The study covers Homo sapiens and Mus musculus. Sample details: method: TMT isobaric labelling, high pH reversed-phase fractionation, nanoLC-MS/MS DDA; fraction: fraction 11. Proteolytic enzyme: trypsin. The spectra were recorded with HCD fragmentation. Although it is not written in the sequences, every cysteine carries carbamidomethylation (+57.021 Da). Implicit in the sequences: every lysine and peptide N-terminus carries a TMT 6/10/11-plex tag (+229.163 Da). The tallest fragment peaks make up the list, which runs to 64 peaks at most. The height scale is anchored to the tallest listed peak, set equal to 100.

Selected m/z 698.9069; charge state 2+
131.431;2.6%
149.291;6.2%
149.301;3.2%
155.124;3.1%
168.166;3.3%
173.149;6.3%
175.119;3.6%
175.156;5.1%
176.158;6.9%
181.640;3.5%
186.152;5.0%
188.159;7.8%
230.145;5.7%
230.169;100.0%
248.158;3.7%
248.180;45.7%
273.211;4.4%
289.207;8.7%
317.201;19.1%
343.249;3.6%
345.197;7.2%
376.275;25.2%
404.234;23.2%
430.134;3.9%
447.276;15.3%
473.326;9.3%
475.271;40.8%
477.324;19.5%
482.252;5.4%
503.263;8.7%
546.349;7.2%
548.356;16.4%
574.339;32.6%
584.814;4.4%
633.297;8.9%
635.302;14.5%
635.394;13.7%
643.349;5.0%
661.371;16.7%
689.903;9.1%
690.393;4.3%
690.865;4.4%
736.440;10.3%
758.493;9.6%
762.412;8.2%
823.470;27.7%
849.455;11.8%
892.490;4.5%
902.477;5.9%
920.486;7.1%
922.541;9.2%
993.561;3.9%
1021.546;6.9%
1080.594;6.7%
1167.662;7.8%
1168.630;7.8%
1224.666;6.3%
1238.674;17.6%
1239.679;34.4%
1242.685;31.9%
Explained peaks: 376.28 -> y1 +K, 477.32 -> y2 +T, 548.36 -> y3 +A, 635.39 -> y4 +S, 736.44 -> y5 +T, 823.47 -> y6 +S, 922.54 -> y7 +V, 317.20 -> b1 +S, 404.23 -> b2 +S, 475.27 -> b3 +A, 574.34 -> b4 +V, 661.37 -> b5 +S, 762.41 -> b6 +T, 849.46 -> b7 +S, 920.49 -> b8 +A, 1021.55 -> b9 +T, 902.48 -> b8-H2O, 289.21 -> a1, 447.28 -> a3, 892.49 -> a8, 689.90 -> p-H2O²⁺, 690.39 -> p-NH3²⁺, 230.17 -> whole tag
Rank 1: SSAVSTSATK
Reliability: near certain, 99%
Calculated monoisotopic mass: 1395.7975 Da
Error: +1.2 ppm
Matched intensity: 57%
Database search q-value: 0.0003
From protein: Nuclear pore complex protein Nup214 (Nup214, Q80U93)
Residues the ladder does not order: none